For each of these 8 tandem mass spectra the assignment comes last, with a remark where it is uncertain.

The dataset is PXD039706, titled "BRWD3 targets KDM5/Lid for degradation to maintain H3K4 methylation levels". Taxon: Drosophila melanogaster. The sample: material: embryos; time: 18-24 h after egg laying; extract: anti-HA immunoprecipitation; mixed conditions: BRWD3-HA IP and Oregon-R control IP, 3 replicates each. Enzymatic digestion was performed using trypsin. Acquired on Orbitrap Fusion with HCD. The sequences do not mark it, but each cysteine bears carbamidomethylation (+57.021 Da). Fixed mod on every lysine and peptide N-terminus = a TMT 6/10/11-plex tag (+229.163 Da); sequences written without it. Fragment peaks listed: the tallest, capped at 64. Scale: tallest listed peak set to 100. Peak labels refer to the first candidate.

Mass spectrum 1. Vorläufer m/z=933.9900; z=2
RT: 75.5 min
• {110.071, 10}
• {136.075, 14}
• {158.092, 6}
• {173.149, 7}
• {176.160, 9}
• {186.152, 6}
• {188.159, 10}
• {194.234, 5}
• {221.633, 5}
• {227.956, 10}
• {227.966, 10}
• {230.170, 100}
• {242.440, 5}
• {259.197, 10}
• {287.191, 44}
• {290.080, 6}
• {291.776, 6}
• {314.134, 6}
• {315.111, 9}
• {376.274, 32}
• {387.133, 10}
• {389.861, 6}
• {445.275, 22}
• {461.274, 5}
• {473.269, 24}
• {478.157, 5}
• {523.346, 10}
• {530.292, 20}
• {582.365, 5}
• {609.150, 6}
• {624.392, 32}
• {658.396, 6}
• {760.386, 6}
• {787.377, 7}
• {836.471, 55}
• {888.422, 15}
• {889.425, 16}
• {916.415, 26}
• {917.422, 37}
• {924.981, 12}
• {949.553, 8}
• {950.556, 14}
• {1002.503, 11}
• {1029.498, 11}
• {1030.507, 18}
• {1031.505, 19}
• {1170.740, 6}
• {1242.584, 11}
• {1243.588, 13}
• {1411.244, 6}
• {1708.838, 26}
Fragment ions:
230.170 intact tag
836.471 y5
287.191 b1
917.422 b6 iso1
376.274 y1
624.392 y3
916.415 b6
473.269 b2
445.275 a2
530.292 b3
1031.505 b7 iso2
1030.507 b7 iso1
889.425 a6 iso1
888.422 a6
950.556 y6 iso1
1029.498 b7
523.346 y2
259.197 a1
387.133 internal PCE
315.111 internal GPC
949.553 y6
787.377 b5
314.134 internal PDT
What it could be: {"GWGPCELPDTFK selected as M+2": "firm, 99%"}
Elemental formula: C80[13C]8H131N17[15N]2O23S
Protein match: Eukaryotic translation initiation factor 3 subunit D-1 (eIF3d1, Q9VCK0)

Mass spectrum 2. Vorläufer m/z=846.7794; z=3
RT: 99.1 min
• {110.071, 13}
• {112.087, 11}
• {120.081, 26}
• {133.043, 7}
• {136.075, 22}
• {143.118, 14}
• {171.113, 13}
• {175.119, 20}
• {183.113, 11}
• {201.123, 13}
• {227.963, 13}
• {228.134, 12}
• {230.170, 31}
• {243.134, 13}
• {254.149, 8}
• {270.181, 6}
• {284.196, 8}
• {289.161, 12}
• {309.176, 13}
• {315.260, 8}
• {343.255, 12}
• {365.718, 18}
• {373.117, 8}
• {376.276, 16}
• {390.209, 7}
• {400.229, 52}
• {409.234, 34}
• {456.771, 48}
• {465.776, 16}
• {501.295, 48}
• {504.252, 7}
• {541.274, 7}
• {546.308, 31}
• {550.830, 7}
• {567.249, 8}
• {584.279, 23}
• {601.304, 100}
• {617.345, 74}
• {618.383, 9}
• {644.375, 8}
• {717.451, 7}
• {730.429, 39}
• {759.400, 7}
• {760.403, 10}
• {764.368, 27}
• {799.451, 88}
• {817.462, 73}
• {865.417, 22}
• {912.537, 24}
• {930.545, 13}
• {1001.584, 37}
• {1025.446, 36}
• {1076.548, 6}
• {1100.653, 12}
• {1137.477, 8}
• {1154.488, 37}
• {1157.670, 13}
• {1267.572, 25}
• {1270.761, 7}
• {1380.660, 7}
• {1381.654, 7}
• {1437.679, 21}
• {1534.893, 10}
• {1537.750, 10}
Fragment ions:
601.304 y6
799.451 b7-H2O
617.345 b5
817.462 b7
730.429 b6
1154.488 y10
1001.584 b9
1025.446 y9
230.170 intact tag
546.308 b4
764.368 y7
1267.572 y11
912.537 b8-H2O
584.279 y6-NH3
865.417 y8
136.075 immonium Y
1437.679 y13
175.119 y1
143.118 internal AV-CO
243.134 internal LE
930.545 b8
201.123 internal LS
171.113 internal AV
1157.670 b11
289.161 y3
228.134 internal AVG
1100.653 b10
112.087 immonium R-NH3
183.113 internal LS-H2O
284.196 internal IAV
1381.654 y12 iso1
133.043 immonium C(cam)
1380.660 y12
390.209 y4
1270.761 b12
504.252 y5
270.181 internal VGL
What it could be: {"STGAALSIAVGLLECTYPNTGGR selected as M+1": "firm, 99%"}
Elemental formula: C106[13C]4H182N29[15N]O36S
Protein match: Protein transport protein SEC23 (Sec23, A0A0B4K5Z8)

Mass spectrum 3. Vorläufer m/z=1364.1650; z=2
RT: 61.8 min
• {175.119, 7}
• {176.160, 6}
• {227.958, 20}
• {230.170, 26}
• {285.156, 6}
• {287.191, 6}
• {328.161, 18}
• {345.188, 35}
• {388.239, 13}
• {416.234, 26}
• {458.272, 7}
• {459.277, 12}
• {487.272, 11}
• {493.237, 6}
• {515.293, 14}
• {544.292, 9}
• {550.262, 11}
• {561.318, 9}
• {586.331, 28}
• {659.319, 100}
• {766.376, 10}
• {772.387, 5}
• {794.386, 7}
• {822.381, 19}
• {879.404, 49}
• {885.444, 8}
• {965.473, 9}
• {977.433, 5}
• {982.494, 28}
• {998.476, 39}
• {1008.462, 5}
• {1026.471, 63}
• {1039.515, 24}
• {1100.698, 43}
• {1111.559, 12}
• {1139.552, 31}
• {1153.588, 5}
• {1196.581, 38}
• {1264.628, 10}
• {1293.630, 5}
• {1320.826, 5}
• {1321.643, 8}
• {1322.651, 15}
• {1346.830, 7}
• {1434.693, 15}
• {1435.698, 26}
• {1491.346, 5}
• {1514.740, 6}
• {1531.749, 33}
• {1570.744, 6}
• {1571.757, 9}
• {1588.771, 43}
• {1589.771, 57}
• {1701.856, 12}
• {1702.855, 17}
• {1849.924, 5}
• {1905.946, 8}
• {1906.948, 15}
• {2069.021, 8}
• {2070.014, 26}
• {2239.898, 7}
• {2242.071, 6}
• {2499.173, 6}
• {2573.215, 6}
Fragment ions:
659.319 b5
1026.471 b8
1589.771 y17 iso1
879.404 b7
1588.771 y17
998.476 a8
1196.581 b10
345.188 y3
1531.749 y16
1139.552 b9
586.331 y6
982.494 y10
230.170 intact tag
416.234 b2
1039.515 y11
822.381 b6
328.161 y3-NH3
1702.855 y18 iso1
1906.948 y20 iso1
1434.693 y15
515.293 y5
388.239 a2
459.277 a3
1111.559 a9
1701.856 y18
487.272 b3
550.262 internal PP[Oxidation]GPQG
766.376 y16++
1264.628 y13
965.473 y10-NH3
1571.757 y17-NH3
544.292 b4
885.444 y9
1905.946 y20
2069.021 y21
1321.643 y14
175.119 y1
458.272 y4
794.386 a6
493.237 internal PP[Oxidation]GPQ
287.191 b1
1293.630 b11
772.387 y8
1008.462 b8-H2O
What it could be: {"GEAGDYGFIGPP[Oxidation]GPQGPP[Oxidation]GEAGLP[Oxidation]GR": "fair, 75%"}

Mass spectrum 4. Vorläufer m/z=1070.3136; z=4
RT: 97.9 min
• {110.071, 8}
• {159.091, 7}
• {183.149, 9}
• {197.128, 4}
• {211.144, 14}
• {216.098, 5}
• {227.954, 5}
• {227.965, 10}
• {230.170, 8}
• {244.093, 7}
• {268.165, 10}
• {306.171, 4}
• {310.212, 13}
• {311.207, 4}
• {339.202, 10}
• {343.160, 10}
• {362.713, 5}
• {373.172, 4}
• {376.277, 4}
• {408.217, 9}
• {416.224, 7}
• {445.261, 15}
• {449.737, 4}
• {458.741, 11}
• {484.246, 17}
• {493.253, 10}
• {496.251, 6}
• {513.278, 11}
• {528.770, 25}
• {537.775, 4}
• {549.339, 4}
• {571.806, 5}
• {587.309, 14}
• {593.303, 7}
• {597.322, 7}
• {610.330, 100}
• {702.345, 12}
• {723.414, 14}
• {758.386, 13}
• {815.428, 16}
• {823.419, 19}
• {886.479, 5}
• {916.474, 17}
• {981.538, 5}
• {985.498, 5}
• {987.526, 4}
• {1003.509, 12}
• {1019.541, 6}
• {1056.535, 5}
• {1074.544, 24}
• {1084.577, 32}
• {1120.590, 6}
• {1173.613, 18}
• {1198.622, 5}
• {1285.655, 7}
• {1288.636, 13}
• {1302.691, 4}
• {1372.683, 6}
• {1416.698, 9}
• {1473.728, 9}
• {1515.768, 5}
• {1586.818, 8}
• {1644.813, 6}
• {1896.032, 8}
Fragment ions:
610.330 y6
1084.577 y10
1074.544 b8
1173.613 b9
916.474 b6
815.428 b5
445.261 b2
723.414 y7
211.144 internal PL
1288.636 b10
310.212 internal PLV
1003.509 b7
702.345 b4
513.278 y5
339.202 internal PLGA
343.160 internal VDQ
268.165 internal PLG
1473.728 y14
1416.698 b11
183.149 internal PL-CO
230.170 intact tag
1586.818 y15
1896.032 y18
593.303 y6-NH3
416.224 y4
244.093 internal DQ
1285.655 y12
1372.683 y13
496.251 y5-NH3
1644.813 b13
1056.535 b8-H2O
1198.622 y11
886.479 y8
216.098 internal TN
1515.768 b12
985.498 b7-H2O
987.526 y9
549.339 internal PLGAPL
373.172 internal SAVD
What it could be: {"SQPCLTSAVDQVEALTNPLGAPLVLTSSNPTYLPPPGSR selected as M+1": "good, 95%", "SQPCLTSAVDQVEALTN[Deamidated]PLGAPLVLTSSNPTYLPPPGSR": "speculative, 5%"}
A deamidated peptide is hard to tell from a heavier isotope of the unmodified one.
Elemental formula: C185[13C]4H307N48[15N]O61S

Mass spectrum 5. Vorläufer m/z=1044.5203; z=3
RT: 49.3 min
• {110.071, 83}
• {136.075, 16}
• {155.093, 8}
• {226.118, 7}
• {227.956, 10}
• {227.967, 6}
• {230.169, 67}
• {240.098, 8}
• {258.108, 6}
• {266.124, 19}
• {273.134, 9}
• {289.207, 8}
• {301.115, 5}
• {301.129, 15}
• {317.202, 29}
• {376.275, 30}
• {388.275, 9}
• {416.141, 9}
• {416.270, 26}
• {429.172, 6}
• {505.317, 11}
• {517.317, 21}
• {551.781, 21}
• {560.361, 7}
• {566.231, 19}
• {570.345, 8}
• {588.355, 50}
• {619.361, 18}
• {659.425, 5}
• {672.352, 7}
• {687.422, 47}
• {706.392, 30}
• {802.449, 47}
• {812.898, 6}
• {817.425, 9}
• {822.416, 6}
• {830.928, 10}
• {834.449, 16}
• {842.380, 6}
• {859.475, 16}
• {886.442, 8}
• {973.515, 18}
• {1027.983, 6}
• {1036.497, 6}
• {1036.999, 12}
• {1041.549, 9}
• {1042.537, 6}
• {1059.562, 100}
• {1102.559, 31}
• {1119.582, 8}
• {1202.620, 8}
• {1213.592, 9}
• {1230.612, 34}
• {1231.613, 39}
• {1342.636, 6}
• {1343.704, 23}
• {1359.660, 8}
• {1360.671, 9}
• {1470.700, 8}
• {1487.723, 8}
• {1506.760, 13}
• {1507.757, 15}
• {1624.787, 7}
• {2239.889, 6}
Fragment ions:
1059.562 y7
110.071 immonium H
230.169 intact tag
588.355 b4
802.449 b6
687.422 b5
1231.613 y9
1230.612 b10
1102.559 b9
376.275 y1
706.392 y4
317.202 b1
416.270 b2
1343.704 b11
517.317 b3
266.124 internal HQ
973.515 b8
619.361 y3
859.475 b7
834.449 y5
136.075 immonium Y
301.129 internal YH
1507.757 b12 iso1
1506.760 b12
1036.999 b17++ iso1
505.317 y2
273.134 internal YH-CO
416.141 internal DGNE
1360.671 y10 iso1
817.425 y5-NH3
388.275 a2
1213.592 b10-NH3
1041.549 y7-H2O
1487.723 y11
240.098 internal EQ-H2O
886.442 b14++
1202.620 a10
289.207 a1
1470.700 y11-NH3
570.345 b4-H2O
1359.660 y10
1624.787 y12
226.118 internal PQ
560.361 a4
429.172 internal GNEQ
1042.537 y7-NH3
1342.636 y10-NH3
258.108 internal EQ
812.898 y12++
822.416 b13++
1036.497 b17++
1027.983 b17-NH3++
301.115 internal GNE
659.425 a5
What it could be: {"SVTAVDGNEQLYHQQGDPQQSNEK selected as M+1": "firm, 99%"}
Elemental formula: C126[13C]8H210N36[15N]2O48
Protein match: Lamin Dm0 (Lam, P08928)

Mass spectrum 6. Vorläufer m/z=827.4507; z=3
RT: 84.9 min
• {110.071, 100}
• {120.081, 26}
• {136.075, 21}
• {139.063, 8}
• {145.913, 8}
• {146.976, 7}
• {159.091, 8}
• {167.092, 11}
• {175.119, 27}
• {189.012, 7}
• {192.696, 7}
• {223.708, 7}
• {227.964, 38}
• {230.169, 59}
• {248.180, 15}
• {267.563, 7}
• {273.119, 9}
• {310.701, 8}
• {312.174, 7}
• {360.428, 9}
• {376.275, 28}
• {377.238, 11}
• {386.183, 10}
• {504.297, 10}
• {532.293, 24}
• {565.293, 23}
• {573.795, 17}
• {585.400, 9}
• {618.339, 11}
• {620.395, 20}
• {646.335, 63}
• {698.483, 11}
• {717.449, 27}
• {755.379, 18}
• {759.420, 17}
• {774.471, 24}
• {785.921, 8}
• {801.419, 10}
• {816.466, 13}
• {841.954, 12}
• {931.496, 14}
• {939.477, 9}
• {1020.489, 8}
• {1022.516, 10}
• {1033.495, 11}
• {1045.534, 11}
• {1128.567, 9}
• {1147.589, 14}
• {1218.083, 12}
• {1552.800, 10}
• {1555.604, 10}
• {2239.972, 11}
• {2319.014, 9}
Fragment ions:
646.335 y16+++
230.169 intact tag
376.275 y1
717.449 y4
120.081 immonium F
774.471 y5
620.395 y3
931.496 b7
816.466 b6
1045.534 b8
1128.567 b9-H2O
310.701 y3++
What it could be: {"IVTGSEDNTIAVFEGPPFK selected as M+1": "good, 90%"}
Elemental formula: C108[13C]8H181N23[15N]2O34

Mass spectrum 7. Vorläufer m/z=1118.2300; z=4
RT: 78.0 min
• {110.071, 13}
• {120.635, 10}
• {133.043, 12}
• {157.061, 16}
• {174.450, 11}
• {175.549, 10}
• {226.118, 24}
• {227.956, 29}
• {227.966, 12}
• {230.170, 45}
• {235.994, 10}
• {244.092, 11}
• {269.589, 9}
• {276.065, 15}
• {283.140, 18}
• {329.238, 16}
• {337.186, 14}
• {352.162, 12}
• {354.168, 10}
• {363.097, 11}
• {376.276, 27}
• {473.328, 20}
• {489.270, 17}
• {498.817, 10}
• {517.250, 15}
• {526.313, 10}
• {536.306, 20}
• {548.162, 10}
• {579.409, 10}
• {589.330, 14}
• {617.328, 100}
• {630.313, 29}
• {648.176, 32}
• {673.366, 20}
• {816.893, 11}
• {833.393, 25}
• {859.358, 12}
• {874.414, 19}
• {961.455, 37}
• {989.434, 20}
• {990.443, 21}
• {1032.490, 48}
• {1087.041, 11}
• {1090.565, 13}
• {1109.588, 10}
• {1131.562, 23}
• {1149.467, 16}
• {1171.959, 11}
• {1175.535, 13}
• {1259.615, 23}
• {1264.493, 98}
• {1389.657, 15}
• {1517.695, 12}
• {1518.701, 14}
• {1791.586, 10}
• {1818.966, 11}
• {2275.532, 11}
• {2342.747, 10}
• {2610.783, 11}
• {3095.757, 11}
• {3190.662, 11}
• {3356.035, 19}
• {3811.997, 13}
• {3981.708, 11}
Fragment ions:
617.328 b3
1264.493 b8
1032.490 y7
230.170 intact tag
961.455 y6
648.176 internal PCDCD
630.313 y10++
376.276 y1
833.393 y4
226.118 internal QP
1131.562 y8
1259.615 y10
990.443 b6 iso1
989.434 b6
536.306 y2
673.366 y3
874.414 b5
283.140 internal PQG
489.270 b2
329.238 b1
1149.467 b7
276.065 internal CD
589.330 a3
1518.701 y12 iso1
337.186 y3++
110.071 immonium H
133.043 immonium C(cam)
1517.695 y12
244.092 internal NE
363.097 internal CDS
What it could be: {"VCQPCDCDPQGSSDDGICDSLNELEEGAVAGACHCK selected as M+1": "good, 85%"}
Elemental formula: C171[13C]8H284N50[15N]2O69S6
Protein match: Laminin subunit beta-1 (LanB1, P11046)

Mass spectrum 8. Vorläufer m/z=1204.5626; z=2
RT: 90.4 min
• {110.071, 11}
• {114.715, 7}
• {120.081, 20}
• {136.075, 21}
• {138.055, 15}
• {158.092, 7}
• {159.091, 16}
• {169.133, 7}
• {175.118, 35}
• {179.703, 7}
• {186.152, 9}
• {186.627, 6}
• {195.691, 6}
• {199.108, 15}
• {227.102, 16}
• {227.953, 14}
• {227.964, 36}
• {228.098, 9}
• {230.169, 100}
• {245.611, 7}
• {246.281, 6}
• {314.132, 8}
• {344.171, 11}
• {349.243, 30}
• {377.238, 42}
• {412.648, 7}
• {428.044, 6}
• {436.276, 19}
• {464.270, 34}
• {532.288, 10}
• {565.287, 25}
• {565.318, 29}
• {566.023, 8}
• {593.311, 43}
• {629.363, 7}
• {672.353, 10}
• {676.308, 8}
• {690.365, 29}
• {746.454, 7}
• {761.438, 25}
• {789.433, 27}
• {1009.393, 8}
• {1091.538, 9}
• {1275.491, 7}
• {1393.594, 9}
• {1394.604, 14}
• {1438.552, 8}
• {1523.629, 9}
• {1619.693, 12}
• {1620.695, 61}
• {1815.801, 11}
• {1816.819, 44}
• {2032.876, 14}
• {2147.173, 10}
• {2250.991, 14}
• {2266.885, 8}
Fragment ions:
230.169 intact tag
593.311 b3
377.238 b1
175.118 y1
464.270 b2
349.243 a1
690.365 b4
565.318 a3
789.433 b5
565.287 y4
761.438 a5
136.075 immonium Y
120.081 immonium F
436.276 a2
227.102 internal EP
159.091 immonium W
199.108 internal EP-CO
1394.604 y11 iso1
1619.693 y13
344.171 y2-NH3
1815.801 y15
672.353 b4-H2O
1393.594 y11
314.132 internal SEP
158.092 y1-NH3
What it could be: {"FSEPVPEFYTCGAEGFWR": "good, 90%"}
Elemental formula: C110[13C]4H155N24[15N]O31S